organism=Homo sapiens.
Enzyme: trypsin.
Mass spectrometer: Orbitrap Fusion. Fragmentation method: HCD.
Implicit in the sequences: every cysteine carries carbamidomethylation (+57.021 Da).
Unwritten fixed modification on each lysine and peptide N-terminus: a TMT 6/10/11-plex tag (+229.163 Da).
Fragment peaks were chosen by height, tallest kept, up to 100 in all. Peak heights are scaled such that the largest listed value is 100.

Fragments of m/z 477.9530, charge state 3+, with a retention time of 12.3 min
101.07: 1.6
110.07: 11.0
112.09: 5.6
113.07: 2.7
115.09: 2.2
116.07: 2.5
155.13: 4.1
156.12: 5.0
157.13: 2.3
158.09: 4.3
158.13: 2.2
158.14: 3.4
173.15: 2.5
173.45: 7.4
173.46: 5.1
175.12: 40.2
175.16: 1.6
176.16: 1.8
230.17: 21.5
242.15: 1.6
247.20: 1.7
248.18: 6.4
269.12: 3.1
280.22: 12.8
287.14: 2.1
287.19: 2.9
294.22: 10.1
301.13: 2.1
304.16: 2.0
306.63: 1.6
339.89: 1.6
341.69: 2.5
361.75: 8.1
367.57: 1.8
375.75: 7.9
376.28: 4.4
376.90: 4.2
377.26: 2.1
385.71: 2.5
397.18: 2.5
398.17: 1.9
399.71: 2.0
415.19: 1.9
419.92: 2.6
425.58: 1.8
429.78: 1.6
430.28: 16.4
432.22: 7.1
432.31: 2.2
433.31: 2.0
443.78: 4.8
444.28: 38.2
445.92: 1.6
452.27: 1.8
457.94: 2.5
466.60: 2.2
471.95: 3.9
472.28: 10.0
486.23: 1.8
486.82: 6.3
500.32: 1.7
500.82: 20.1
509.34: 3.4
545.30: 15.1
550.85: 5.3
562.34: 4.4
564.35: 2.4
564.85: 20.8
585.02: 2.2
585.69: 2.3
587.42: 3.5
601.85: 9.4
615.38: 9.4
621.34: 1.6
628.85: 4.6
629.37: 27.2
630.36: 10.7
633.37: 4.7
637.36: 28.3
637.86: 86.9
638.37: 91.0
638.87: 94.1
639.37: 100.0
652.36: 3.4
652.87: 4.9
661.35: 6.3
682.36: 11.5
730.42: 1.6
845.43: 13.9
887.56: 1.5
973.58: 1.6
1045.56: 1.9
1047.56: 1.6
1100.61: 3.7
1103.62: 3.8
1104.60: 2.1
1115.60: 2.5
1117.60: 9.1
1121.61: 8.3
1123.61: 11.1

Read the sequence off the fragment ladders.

The 3+ precursor ion, m/z 477.9530, has neutral mass 1430.837 Da.

Start at 19.018 (water plus a proton) and follow the y series from the C-terminus:
y1 175.12: +156.10 = R
y2 304.16: +129.04 = E
y3 432.22: +128.06 = Q
y4 545.30: +113.08 = L/I
y5 682.36: +137.06 = H
y6 845.43: +163.07 = Y
From the last y ion to the whole peptide (MH+): 586.41 = K(+229.16) with the terminal +229.16

b ladder from the N-terminus, baseline proton = 1.007:
b1 587.42: +586.41 = K(+229.16) with the terminal +229.16
b3 887.56: +300.14 = possibly H + Y, or N + W

Record: peptide KYHLQER, matched; mass 1430.840 Da, calculated. The mass differences alone cannot distinguish L from I.

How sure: 0.99
Annotation: imm. Q 101.07 | imm. H 110.07 | imm. R-NH3 112.09 | y(1)-NH3+ 158.09 | y(1)+ 175.12 | intact tag 230.17 | y(2)-NH3+ 287.14 | b(1)++ 294.22 | y(2)+ 304.16 | y(5)++ 341.69 | b(2)++ 375.75 | y(3)-NH3+ 415.19 | y(3)+ 432.22 | b(3)++ 444.28 | precursor-H2O+++ 471.95 | precursor-NH3+++ 472.28 | b(4)++ 500.82 | y(4)+ 545.30 | b(5)++ 564.85 | b(1)+ 587.42 | b(6)++ 629.37 | y(5)+ 682.36 | y(6)+ 845.43 | b(3)+ 887.56